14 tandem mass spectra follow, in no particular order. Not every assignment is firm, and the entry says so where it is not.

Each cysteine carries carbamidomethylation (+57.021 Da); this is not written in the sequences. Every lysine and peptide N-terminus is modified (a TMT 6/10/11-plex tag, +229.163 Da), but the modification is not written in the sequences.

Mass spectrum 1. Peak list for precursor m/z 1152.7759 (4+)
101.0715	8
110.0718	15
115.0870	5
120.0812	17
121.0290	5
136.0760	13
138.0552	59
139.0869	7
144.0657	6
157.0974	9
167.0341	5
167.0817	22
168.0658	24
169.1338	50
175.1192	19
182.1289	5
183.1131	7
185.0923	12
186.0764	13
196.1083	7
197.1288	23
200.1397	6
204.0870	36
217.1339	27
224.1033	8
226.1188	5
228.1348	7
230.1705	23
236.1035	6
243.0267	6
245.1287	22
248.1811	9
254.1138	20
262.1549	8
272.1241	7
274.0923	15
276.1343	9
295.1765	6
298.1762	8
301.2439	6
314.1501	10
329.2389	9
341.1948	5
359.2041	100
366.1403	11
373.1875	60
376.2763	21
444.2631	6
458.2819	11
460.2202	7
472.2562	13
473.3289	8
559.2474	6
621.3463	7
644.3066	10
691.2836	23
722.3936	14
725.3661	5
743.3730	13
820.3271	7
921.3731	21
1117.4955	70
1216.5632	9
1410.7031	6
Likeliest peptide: unknown

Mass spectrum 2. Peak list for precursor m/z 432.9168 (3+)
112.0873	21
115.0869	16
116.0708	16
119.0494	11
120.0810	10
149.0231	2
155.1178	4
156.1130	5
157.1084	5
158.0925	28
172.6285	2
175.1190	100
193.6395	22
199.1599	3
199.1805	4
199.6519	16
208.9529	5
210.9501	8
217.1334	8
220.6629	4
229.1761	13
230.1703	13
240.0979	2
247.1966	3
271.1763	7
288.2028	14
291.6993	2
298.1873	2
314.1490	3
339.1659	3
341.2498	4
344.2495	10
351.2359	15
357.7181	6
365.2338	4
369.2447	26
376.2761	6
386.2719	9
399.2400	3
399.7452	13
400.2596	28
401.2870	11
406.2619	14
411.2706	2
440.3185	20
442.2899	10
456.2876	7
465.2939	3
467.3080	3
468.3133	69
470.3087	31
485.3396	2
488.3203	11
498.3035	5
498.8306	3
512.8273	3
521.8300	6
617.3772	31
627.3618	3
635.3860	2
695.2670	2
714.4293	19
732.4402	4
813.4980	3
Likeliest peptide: RVPFS(+79.97)LLR
Conf.: high, 90%
Alternative assignments: -
Matched peaks: 112.0873 (immonium R-NH3), 120.0810 (immonium F), 157.1084 (y1-H2O), 158.0925 (y1-NH3), 175.1190 (y1), 193.6395 (b1²⁺), 230.1703 (cleaved tag), 271.1763 (y2-NH3), 288.2028 (y2), 291.6993 (b3²⁺), 357.7181 (y6-H3PO4²⁺), 365.2338 (b4²⁺), 386.2719 (b1), 399.7452 (b5-H3PO4²⁺), 400.2596 (parent-H3PO4³⁺), 401.2870 (y3), 456.2876 (b6-H3PO4²⁺), 468.3133 (b2-NH3), 470.3087 (y4-H3PO4), 485.3396 (b2), 512.8273 (b7-H3PO4²⁺), 617.3772 (y5-H3PO4), 714.4293 (y6-H3PO4), 813.4980 (y7-H3PO4)

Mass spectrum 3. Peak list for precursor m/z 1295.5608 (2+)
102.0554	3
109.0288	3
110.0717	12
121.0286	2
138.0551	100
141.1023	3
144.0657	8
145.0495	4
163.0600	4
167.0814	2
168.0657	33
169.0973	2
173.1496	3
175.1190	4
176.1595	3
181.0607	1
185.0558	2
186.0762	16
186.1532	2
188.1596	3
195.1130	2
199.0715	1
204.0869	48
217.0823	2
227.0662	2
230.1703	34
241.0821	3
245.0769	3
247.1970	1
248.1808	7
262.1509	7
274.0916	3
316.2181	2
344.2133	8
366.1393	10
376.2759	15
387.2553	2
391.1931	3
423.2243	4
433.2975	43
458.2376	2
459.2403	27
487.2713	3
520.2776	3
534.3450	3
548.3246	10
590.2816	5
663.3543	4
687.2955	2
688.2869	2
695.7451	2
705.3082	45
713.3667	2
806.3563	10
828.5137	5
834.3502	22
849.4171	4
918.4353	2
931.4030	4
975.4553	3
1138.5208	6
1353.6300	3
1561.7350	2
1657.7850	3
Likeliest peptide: no confident match

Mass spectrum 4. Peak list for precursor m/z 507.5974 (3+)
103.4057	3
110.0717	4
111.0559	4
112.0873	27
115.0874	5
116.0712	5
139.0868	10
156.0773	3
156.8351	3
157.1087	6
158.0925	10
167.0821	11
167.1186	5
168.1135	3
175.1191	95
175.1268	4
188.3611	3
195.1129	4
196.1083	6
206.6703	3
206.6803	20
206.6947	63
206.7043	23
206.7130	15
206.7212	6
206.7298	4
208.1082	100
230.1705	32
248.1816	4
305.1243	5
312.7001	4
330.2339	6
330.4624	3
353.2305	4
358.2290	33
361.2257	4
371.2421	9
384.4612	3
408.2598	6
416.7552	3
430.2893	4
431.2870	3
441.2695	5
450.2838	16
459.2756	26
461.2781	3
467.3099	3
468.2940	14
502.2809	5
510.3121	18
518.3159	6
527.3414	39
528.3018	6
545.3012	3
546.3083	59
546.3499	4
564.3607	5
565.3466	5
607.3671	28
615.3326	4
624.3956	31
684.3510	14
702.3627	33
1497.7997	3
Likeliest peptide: QTSSS(+79.97)PPPVRR
Conf.: moderate, 75%
Alternative assignments: QTSS(+79.97)SPPPVRR (very low, 20%)
Matched peaks, taking the likeliest candidate: 112.0873 (immonium R-NH3), 157.1087 (y1-H2O), 158.0925 (y1-NH3), 167.1186 (internal PP-CO), 175.1191 (y1), 195.1129 (internal PP), 230.1705 (cleaved tag), 312.7001 (y5²⁺), 330.2339 (a1), 353.2305 (internal PVR), 358.2290 (b1), 361.2257 (y6²⁺), 430.2893 (y3), 431.2870 (a2), 441.2695 (b2-H2O), 450.2838 (internal PPVR), 459.2756 (b2), 510.3121 (y4-NH3), 518.3159 (a3), 527.3414 (y4), 528.3018 (b3-H2O), 546.3083 (b3), 607.3671 (y5-NH3), 615.3326 (b4-H2O), 624.3956 (y5), 702.3627 (b5-H3PO4)

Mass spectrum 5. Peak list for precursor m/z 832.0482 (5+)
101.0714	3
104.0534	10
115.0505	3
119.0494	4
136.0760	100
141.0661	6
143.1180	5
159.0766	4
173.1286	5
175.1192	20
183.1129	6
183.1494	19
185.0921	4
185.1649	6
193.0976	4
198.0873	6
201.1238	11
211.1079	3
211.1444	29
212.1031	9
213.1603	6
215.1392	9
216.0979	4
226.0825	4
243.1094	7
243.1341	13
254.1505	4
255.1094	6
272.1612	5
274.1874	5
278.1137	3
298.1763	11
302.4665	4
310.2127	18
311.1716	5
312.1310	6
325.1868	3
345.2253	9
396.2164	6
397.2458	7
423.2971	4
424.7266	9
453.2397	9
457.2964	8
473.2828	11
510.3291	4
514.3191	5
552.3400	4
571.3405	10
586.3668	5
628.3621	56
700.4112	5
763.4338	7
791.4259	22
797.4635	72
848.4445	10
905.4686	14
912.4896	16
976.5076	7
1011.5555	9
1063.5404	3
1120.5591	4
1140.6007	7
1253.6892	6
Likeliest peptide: GGLGGGYGGASGMGGITAVTVNQSLLSPLVLEVDPNIQAVR at M+2
Conf.: high, 95%
Alternative assignments: -
Matched peaks: 101.0714 (immonium Q), 104.0534 (immonium M), 115.0505 (internal GG), 136.0760 (immonium Y), 141.0661 (internal AS-H2O), 159.0766 (internal AS), 173.1286 (internal VT-CO), 175.1192 (y1), 183.1129 (internal VT-H2O), 183.1494 (internal PL-CO), 185.0921 (internal SP), 185.1649 (internal LV-CO), 198.0873 (internal QS-H2O), 201.1238 (internal VT), 211.1444 (internal PL), 212.1031 (internal PN), 213.1603 (internal LV), 215.1392 (internal IT), 216.0979 (internal QS), 243.1094 (internal NQ), 243.1341 (internal LE), 254.1505 (internal GIT-H2O), 272.1612 (internal GIT), 274.1874 (y2), 278.1137 (internal GGY), 298.1763 (internal LSP), 310.2127 (internal PLV), 325.1868 (internal PNI), 345.2253 (y3), 397.2458 (internal SPLV), 423.2971 (internal PLVL), 453.2397 (internal PNIQ), 457.2964 (b3), 473.2828 (y4), 514.3191 (b4), 552.3400 (internal PLVLE), 571.3405 (b5), 586.3668 (y5), 628.3621 (b6), 700.4112 (y6), 763.4338 (a7), 791.4259 (b7), 797.4635 (y7), 848.4445 (b8), 905.4686 (b9), 912.4896 (y8), 976.5076 (b10), 1011.5555 (y9), 1063.5404 (b11), 1120.5591 (b12), 1140.6007 (y10), 1253.6892 (y11)

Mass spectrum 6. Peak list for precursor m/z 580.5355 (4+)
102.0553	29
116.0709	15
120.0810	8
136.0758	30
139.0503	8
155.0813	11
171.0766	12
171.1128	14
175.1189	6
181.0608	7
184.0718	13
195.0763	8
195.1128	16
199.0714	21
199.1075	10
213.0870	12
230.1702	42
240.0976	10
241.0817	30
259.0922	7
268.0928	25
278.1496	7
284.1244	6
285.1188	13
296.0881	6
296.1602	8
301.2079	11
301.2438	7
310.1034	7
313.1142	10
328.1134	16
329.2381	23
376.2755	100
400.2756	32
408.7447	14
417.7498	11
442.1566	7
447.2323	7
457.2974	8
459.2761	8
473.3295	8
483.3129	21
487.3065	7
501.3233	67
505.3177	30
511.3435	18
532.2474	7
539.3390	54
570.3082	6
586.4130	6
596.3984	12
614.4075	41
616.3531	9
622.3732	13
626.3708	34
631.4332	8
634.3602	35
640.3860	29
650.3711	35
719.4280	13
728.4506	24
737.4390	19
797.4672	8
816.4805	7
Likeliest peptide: unassigned

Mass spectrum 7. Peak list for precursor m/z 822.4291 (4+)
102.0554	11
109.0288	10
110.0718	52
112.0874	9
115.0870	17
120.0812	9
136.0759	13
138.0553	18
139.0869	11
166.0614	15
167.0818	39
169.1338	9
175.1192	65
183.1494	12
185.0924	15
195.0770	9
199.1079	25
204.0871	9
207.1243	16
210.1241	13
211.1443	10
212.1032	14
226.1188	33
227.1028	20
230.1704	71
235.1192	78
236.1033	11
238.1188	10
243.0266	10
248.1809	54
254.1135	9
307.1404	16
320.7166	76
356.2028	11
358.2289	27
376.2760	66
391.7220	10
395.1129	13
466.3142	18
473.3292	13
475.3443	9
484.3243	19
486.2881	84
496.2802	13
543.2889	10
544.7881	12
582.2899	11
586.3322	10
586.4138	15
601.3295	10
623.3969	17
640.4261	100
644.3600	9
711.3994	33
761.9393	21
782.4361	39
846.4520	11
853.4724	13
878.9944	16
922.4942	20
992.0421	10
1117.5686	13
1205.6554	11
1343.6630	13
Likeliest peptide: not identified

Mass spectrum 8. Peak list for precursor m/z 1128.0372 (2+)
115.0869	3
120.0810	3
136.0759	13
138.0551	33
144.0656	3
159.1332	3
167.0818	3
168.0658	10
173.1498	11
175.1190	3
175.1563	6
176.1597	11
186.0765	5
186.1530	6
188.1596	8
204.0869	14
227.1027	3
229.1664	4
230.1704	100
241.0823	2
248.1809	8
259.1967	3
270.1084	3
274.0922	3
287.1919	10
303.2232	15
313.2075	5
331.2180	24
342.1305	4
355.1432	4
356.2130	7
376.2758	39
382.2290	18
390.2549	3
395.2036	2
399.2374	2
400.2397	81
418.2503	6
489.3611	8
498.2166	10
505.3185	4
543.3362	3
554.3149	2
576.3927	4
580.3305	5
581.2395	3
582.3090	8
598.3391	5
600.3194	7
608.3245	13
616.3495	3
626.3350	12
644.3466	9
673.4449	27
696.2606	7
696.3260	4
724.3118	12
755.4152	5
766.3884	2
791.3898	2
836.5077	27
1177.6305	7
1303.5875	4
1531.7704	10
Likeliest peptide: TS(+79.97)PEPPCPEDYPSLK
Conf.: very high, 99%
Alternative assignments: -
Matched peaks: 136.0759 (immonium Y), 227.1027 (internal PE), 230.1704 (cleaved tag), 303.2232 (a1), 331.2180 (b1), 342.1305 (internal PED), 355.1432 (internal PPC), 376.2758 (y1), 400.2397 (b2-H3PO4), 489.3611 (y2), 498.2166 (b2), 576.3927 (y3), 581.2395 (internal PEPPC), 626.3350 (b4-H3PO4), 673.4449 (y4), 696.2606 (internal PPCPED), 696.3260 (a4), 724.3118 (b4), 766.3884 (y11²⁺), 836.5077 (y5), 1177.6305 (y8), 1531.7704 (y11)

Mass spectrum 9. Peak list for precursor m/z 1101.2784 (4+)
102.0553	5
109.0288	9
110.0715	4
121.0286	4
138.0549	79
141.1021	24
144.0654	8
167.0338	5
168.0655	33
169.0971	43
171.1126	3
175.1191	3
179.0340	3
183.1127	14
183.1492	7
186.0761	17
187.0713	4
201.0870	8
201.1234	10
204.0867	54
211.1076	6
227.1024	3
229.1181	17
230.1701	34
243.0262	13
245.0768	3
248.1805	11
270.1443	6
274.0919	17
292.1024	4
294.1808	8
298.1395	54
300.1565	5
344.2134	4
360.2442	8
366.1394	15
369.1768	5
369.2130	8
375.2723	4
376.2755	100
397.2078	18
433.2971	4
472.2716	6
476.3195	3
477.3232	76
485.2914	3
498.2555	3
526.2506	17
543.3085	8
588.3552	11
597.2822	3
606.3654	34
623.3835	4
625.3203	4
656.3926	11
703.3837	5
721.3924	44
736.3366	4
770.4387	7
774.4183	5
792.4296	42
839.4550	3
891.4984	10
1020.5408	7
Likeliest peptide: no peptide assigned

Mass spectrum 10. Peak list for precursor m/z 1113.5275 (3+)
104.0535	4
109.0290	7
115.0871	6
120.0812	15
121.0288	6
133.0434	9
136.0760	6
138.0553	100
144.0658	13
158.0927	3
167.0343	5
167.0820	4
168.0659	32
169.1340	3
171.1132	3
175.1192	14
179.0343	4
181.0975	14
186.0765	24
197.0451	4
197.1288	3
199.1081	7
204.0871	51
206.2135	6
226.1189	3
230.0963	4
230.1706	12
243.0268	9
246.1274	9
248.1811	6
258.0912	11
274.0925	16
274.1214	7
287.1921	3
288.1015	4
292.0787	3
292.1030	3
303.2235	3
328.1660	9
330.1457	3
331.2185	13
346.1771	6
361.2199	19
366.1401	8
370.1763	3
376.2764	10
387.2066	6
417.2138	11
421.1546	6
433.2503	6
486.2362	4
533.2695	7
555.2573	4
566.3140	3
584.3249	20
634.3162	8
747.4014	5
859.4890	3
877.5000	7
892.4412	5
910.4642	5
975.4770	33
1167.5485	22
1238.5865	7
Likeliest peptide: not identified

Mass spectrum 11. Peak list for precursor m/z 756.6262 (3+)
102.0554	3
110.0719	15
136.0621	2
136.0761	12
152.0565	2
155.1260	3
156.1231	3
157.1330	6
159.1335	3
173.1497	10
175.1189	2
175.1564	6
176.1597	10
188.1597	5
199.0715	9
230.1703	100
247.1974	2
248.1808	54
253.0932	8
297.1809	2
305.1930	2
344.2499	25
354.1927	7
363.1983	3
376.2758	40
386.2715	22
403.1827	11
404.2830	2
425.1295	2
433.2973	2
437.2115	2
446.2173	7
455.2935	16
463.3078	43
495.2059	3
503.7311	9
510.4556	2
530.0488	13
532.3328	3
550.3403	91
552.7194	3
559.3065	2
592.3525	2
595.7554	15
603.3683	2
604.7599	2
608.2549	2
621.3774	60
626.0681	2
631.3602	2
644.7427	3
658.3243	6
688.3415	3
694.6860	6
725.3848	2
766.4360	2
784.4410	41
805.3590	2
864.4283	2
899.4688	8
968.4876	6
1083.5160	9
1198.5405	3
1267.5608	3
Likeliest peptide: RS(+79.97)HDS(+79.97)DDS(+79.97)DYASSK
Conf.: very high, 99%
Alternative assignments: -
Matched peaks: 110.0719 (immonium H), 136.0761 (immonium Y), 230.1703 (cleaved tag), 253.0932 (internal HD), 354.1927 (b4-H3PO4²⁺), 376.2758 (y1), 386.2715 (b1), 403.1827 (b4²⁺), 455.2935 (b2-H3PO4), 463.3078 (y2), 495.2059 (b6-H3PO4²⁺), 532.3328 (y3-H2O), 550.3403 (y3), 552.7194 (b7-H3PO4²⁺), 592.3525 (b3-H3PO4), 603.3683 (y4-H2O), 621.3774 (y4), 766.4360 (y5-H2O), 784.4410 (y5), 805.3590 (b4), 899.4688 (y6), 968.4876 (y7-H3PO4), 1083.5160 (y8-H3PO4), 1198.5405 (y9-H3PO4)

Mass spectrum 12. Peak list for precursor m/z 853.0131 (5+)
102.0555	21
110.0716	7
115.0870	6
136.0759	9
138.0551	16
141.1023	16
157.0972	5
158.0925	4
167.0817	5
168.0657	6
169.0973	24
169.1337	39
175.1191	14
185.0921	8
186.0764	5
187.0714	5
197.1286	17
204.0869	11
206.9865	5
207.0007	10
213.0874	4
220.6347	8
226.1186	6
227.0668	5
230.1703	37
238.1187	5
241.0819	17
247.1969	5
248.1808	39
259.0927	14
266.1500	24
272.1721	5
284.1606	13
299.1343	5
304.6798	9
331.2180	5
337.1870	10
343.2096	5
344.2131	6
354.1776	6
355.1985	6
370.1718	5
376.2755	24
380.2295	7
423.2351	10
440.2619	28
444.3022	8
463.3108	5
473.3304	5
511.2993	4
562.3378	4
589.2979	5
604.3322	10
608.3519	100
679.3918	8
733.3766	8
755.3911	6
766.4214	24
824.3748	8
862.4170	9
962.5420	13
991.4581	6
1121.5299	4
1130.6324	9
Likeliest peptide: unassigned

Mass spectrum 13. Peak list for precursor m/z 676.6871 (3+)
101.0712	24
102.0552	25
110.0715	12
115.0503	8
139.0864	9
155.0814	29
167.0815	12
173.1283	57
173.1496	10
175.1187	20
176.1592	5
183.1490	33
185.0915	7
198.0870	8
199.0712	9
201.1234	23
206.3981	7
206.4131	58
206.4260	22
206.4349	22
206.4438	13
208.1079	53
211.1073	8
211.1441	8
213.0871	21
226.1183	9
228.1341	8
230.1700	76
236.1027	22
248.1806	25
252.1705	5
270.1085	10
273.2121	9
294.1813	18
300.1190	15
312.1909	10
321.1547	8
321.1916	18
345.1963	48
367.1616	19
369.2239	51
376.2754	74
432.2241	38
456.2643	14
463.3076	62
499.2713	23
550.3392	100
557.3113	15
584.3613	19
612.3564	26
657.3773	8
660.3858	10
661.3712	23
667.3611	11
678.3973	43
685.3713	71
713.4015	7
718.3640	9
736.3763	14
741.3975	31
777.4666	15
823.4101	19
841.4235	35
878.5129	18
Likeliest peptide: no reliable match

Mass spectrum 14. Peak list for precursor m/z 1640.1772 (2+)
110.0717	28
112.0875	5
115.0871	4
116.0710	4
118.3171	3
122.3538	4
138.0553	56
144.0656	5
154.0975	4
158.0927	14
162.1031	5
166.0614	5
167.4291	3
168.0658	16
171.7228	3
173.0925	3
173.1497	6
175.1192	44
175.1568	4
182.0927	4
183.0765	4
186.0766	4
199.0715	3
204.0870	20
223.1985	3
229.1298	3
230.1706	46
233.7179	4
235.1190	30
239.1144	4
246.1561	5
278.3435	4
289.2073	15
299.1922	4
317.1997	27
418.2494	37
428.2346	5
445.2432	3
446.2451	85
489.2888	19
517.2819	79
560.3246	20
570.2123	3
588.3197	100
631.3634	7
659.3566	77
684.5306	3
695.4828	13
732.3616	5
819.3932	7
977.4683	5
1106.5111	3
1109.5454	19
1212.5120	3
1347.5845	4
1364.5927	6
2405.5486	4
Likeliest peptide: unknown

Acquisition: The sample was obtained from Homo sapiens. The study examines how estrogen signaling in breast cancer cells acts upstream and downstream of mTORC1 by comparing phosphoproteomes of cells treated with estrogen alone or with estrogen plus the mTOR inhibitor rapamycin. The samples were TMT-labelled and pooled, and each run holds all conditions mixed. Spectra were acquired on Q Exactive.